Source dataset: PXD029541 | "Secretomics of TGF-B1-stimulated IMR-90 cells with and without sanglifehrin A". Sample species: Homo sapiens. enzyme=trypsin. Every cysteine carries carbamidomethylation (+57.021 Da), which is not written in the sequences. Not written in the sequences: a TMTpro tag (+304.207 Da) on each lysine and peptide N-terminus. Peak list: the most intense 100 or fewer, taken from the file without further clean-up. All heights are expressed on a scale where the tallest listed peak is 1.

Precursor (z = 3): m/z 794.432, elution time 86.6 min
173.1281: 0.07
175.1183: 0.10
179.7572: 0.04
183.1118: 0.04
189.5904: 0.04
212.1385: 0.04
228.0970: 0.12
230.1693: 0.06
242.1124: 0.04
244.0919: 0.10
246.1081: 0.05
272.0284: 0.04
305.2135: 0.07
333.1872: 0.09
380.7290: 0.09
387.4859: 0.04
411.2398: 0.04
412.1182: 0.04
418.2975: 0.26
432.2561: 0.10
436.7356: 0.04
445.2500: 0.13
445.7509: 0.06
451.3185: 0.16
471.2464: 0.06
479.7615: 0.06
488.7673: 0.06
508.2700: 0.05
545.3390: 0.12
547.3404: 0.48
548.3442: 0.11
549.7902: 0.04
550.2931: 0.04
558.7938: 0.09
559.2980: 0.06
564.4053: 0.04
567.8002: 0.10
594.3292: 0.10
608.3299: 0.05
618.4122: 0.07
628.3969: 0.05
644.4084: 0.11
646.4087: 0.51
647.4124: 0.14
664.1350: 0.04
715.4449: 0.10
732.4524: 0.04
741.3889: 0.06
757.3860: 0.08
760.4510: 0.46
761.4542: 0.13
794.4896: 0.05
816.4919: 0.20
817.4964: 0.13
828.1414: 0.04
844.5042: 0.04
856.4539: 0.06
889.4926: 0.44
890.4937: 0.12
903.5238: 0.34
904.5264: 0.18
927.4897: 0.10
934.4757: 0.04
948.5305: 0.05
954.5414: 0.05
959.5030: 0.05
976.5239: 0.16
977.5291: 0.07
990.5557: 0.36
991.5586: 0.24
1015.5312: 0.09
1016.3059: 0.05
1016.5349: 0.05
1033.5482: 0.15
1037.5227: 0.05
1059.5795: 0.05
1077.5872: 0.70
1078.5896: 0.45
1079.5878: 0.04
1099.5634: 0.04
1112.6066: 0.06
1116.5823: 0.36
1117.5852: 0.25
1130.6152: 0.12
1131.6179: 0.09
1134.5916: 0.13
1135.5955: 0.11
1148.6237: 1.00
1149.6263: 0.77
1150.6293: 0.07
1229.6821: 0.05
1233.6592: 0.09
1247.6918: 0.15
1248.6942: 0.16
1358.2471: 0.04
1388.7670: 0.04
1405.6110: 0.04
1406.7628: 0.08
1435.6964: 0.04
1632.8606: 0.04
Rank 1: IEVNESGTVASSSTAVIVSAR (0.99)
Mods: only the fixed ones | Chemical formula: C94[13C]7H174N26[15N]2O37 | Calculated monoisotopic mass: 2380.2770 Da | Matched intensity: 79% | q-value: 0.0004 | Source protein: Plasminogen activator inhibitor 1 (SERPINE1, P05121) | Organism: Homo sapiens | Measured neutral mass: 2380.274 Da
Labelled peaks: 175.1183 y1, 228.0970 int SGT-H2O, 244.0919 int NE, 246.1081 int SGT, 305.2135 whole tag, 333.1872 y3, 418.2975 b1, 432.2561 y4, 545.3390 y5, 547.3404 b2, 548.3442 b2 isotope, 618.4122 a3, 628.3969 b3-H2O, 644.4084 y6, 646.4087 b3, 647.4124 b3 isotope, 715.4449 y7, 732.4524 a4, 760.4510 b4, 761.4542 b4 isotope, 816.4919 y8, 817.4964 y8 isotope, 889.4926 b5, 890.4937 b5 isotope, 903.5238 y9, 904.5264 y9 isotope, 948.5305 a6, 959.5030 b6-NH3, 976.5239 b6, 977.5291 b6 isotope, 990.5557 y10, 991.5586 y10 isotope, 1015.5312 b7-H2O, 1016.5349 b7-H2O isotope, 1033.5482 b7, 1059.5795 y11-H2O, 1077.5872 y11, 1078.5896 y11 isotope, 1079.5878 y11 2nd isotope, 1116.5823 b8-H2O, 1117.5852 b8-H2O isotope, 1130.6152 y12-H2O, 1131.6179 y12-H2O isotope, 1134.5916 b8, 1135.5955 b8 isotope, 1148.6237 y12, 1149.6263 y12 isotope, 1150.6293 y12 2nd isotope, 1229.6821 y13-H2O, 1233.6592 b9, 1247.6918 y13, 1248.6942 y13 isotope